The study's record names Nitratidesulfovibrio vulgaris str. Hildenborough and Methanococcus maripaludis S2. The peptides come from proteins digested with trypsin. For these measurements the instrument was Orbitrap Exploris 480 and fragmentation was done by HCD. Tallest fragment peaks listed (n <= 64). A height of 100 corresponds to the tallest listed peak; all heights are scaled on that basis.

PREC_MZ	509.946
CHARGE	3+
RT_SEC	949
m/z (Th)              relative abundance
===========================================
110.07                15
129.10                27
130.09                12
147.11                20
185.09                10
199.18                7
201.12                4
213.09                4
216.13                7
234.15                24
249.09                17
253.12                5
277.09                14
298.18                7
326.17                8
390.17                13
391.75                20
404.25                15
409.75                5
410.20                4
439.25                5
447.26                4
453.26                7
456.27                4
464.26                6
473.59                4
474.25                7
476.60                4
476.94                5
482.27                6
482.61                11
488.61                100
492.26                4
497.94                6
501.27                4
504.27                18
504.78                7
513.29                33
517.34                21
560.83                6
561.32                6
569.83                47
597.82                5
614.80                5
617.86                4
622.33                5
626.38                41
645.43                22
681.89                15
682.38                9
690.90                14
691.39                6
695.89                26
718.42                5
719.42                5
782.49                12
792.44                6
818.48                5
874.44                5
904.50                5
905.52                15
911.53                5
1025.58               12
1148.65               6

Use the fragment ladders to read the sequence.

For precursor m/z 509.946 and charge 3+: neutral mass 1526.816 Da.

Beginning at water plus a proton (19.018), read the y ions from the C-terminus:
y1 147.11: +128.09 = K
y2 234.15: +87.04 = S
y4 404.25: +170.10 = a gap that fits A + V, or G + L/I (order open)
y5 517.34: +113.09 = L/I
y6 645.43: +128.09 = K
y7 782.49: +137.06 = H
y8 911.53: +129.04 = E
y9 1025.58: +114.05 = N
The gap from the last y ion to the whole peptide (MH+) is 502.24, which corresponds to an unassigned stretch

b ladder, starting at 1.007 for a proton, read from the N-terminus:
b2 277.09: +276.08 = a gap that fits E + M(+15.99) (order open)
b3 390.17: +113.08 = L/I

Given the precursor mass, the b ion at 390.17 and the y ion at 1025.58 break bonds that are 113.08 apart: L/I

Result: <276.08>LLNEHKL<170.10>SK, incomplete where a mass is shown. Read L as L or I.

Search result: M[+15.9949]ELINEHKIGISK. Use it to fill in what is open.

M[+15.9949]E weighs 276.078, for the gap of 276.08.
GI weighs 170.106, for the gap of 170.10.
Peptide mass: 1526.813 Da (calculated).

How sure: near certain, 99%
Labelled peaks: 110.07 = Imm-H, 129.10 = y1-H2O, 130.09 = y1-NH3, 147.11 = y1, 201.12 = internal IS, 213.09 = b2-CH4SO, 216.13 = y2-H2O, 234.15 = y2, 249.09 = a2, 277.09 = b2, 326.17 = b3-CH4SO, 390.17 = b3, 391.75 = y7++, 404.25 = y4, 439.25 = b4-CH4SO, 447.26 = y8-H2O++, 456.27 = y8++, 488.61 = precursor-CH4SO+++, 504.27 = precursor-NH3+++, 504.78 = y9-NH3++, 513.29 = y9++, 517.34 = y5, 560.83 = y10-H2O++, 561.32 = y10-NH3++, 569.83 = y10++, 617.86 = y11-NH3++, 626.38 = y11++, 645.43 = y6, 681.89 = y12-H2O++, 690.90 = y12++, 782.49 = y7, 911.53 = y8, 1025.58 = y9